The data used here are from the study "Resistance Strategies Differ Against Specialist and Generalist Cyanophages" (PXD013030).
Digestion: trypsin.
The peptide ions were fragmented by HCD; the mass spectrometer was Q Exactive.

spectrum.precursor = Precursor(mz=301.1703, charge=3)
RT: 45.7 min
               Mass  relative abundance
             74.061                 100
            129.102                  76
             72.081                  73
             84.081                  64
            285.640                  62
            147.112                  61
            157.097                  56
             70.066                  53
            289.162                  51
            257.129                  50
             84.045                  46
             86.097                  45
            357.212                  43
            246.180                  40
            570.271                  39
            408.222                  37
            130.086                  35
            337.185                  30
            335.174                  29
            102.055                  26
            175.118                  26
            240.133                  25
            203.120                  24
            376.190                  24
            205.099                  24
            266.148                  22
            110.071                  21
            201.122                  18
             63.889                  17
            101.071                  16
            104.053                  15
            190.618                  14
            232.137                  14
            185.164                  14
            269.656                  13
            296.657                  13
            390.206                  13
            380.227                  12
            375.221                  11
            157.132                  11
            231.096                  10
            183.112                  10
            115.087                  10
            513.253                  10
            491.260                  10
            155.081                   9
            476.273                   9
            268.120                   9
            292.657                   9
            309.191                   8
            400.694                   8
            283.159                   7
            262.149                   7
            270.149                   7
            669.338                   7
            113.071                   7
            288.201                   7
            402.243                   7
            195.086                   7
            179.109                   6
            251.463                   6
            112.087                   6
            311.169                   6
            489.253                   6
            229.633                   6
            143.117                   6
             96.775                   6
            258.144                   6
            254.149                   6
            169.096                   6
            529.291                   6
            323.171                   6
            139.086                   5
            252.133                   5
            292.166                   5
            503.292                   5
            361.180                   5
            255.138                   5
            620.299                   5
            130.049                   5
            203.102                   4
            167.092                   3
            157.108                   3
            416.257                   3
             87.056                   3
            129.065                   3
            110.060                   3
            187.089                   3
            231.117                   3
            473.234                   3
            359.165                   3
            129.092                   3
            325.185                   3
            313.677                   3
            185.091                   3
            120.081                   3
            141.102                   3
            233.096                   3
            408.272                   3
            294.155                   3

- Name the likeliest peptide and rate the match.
  EKPATEVK [99%]

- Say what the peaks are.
  * 147.112 = y1
* 74.061 = y1^2
* 246.180 = y2
* 375.221 = y3
* 476.273 = y4
* 258.144 = b2
* 129.102 = y1-H2O
* 130.086 = y1-NH3
* 357.212 = y3-H2O
* 179.109 = y3-H2O^2
* 229.633 = y4-H2O^2
* 529.291 = y5-H2O
* 313.677 = y6-H2O^2
* 240.133 = b2-H2O
* 337.185 = b3-H2O
* 169.096 = b3-H2O^2
* 408.222 = b4-H2O
* 255.138 = b5-H2O^2
* 102.055 = a1
* 70.066 = imm P
* 72.081 = imm V
* 84.045 = imm E-H2O
* 84.081 = imm K-NH3
Probably co-isolated: TMVGHNSR, 3+, precursor 301.15. Ions: y1 175.118, b2 233.096, y2 262.149, y3 376.190, y4 513.253, y5 570.271, y6 669.338